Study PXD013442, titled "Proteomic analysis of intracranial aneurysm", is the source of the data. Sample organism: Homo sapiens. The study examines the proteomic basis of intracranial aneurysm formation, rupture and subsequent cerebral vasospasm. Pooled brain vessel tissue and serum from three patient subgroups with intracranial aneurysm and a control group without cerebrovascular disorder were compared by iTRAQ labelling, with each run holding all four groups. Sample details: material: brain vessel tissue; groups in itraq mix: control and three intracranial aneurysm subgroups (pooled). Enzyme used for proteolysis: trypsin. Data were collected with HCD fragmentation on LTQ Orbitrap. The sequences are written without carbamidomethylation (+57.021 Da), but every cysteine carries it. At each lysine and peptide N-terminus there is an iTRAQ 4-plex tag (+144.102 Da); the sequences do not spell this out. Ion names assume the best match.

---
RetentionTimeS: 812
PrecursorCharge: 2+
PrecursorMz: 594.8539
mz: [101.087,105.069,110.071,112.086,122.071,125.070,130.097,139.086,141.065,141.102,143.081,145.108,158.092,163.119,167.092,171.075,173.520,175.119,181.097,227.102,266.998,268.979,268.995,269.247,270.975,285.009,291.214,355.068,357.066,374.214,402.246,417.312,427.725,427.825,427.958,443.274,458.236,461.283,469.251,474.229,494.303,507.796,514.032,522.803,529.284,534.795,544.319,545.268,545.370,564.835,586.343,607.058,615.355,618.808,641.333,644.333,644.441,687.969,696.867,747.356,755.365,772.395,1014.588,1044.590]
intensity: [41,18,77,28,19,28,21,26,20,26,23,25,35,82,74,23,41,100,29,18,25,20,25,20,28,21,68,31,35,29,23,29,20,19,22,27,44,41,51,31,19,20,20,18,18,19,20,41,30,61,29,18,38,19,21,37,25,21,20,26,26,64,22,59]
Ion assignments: {"175.119": "y1+ +R", "458.236": "y4+ +GPE", "545.268": "y5+ +S", "644.333": "y6+ +V", "772.395": "y7+ +Q", "417.312": "b1+ +K", "545.370": "b2+ +Q", "644.441": "b3+ +V", "443.274": "b6++ +SGP", "1014.588": "b7+ +E", "507.796": "b7++", "158.092": "y1-NH3+", "755.365": "y7-NH3+", "586.343": "prec-NH3++", "112.086": "R-NH3 immonium", "145.108": "tag ion"}
Possible peptides:
* KQVSGPER	99%
Chemical formula: C45[13C]6H89N15[15N]2O15; Calculated mass: 1187.6866 Da; Precursor mass error: +5.6 ppm; Bonds covered: 6 of 7; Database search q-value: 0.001; Organism: Homo sapiens; Residues whose order the peaks leave open: G5-P6